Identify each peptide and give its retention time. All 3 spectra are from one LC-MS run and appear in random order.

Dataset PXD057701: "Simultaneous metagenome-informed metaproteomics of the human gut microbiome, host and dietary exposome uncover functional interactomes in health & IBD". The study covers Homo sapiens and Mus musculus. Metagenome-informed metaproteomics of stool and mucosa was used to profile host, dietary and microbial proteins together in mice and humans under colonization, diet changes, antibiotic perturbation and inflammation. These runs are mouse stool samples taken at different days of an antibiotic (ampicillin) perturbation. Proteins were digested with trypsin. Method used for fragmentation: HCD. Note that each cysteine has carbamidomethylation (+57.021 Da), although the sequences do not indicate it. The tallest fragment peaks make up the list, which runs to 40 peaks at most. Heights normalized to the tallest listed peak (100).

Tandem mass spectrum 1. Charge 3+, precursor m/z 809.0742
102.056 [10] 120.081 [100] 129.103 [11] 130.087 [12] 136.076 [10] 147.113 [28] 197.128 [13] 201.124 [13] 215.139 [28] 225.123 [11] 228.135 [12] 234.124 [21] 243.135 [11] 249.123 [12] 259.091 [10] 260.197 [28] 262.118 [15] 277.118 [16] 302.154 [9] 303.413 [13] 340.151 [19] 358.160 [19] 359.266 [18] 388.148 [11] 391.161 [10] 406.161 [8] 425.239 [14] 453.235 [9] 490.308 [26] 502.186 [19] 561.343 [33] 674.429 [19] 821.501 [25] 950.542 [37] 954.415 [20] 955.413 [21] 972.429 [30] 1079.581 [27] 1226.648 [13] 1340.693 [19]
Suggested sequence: ELDINSDNAINFEEFLAMVIK
Posterior probability: 0.99
Runners-up: nothing close
Interpreted peaks: 147.113 [y1], 260.197 [y2], 359.266 [y3], 490.308 [y4], 561.343 [y5], 674.429 [y6], 821.501 [y7], 950.542 [y8], 1079.581 [y9], 1226.648 [y10], 1340.693 [y11], 243.135 [b2], 358.160 [b3], 972.429 [b9], 129.103 [y1-H2O], 130.087 [y1-NH3], 225.123 [b2-H2O], 340.151 [b3-H2O], 453.235 [b4-H2O], 954.415 [b9-H2O], 102.056 [a1], 215.139 [a2], 228.135 [int. IN], 234.124 [int. NF-CO], 249.123 [int. FE-CO], 259.091 [int. EE], 262.118 [int. NF], 277.118 [int. FE], 302.154 [int. AMV], 388.148 [int. SDNA], 391.161 [int. NFE], 406.161 [int. FEE], 120.081 [immonium F], 955.413 [b9-H2O isotope]
Recorded at 107.2 min

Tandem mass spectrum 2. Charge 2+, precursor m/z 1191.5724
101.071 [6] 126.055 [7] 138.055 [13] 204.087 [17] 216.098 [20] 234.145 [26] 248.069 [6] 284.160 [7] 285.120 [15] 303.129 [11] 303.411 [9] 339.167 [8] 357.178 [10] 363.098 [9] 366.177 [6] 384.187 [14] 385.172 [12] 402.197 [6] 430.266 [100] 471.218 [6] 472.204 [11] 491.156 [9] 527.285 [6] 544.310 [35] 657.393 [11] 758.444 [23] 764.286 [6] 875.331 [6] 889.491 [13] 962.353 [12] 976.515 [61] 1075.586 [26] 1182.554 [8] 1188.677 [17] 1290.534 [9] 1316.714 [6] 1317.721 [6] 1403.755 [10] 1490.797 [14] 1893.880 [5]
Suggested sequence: QSSVSCDQSSQLVSMTLNPVSK
Posterior probability: 0.99
Runners-up: nothing close
Interpreted peaks: 234.145 [y2], 430.266 [y4], 544.310 [y5], 657.393 [y6], 758.444 [y7], 889.491 [y8], 976.515 [y9], 1075.586 [y10], 1188.677 [y11], 1316.714 [y12], 1403.755 [y13], 1490.797 [y14], 1893.880 [y17], 216.098 [b2], 303.129 [b3], 402.197 [b4], 764.286 [b7], 527.285 [y5-NH3], 285.120 [b3-H2O], 384.187 [b4-H2O], 385.172 [b4-NH3], 471.218 [b5-H2O], 472.204 [b5-NH3], 875.331 [b8-NH3], 962.353 [b9-NH3], 1290.534 [b12-NH3], 101.071 [a1], 1182.554 [p-H2O++], 248.069 [int. SC], 284.160 [int. PVS], 363.098 [int. SCD], 491.156 [int. SCDQ], 1317.721 [y12 isotope]
Recorded at 65.8 min

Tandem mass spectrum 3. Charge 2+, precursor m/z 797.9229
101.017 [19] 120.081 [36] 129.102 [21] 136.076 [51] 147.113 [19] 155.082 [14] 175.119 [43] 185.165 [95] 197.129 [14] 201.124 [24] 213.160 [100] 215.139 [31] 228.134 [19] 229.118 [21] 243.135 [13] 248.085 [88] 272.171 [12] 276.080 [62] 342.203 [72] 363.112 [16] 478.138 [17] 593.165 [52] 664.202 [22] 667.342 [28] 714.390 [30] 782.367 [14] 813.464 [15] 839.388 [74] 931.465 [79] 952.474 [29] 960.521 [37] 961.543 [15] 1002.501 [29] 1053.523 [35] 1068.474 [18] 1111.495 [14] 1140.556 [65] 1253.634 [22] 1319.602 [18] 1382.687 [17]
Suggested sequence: LVEISTIGDVTYER
Posterior probability: 0.99
Runners-up: nothing close
Interpreted peaks: 175.119 [y1], 667.342 [y5], 782.367 [y6], 839.388 [y7], 952.474 [y8], 1053.523 [y9], 1140.556 [y10], 1253.634 [y11], 1382.687 [y12], 213.160 [b2], 342.203 [b3], 185.165 [a2], 197.129 [int. TI-H2O], 201.124 [int. IS], 215.139 [int. TI], 229.118 [int. VE], 243.135 [int. EI], 136.076 [immonium Y]
Recorded at 66.6 min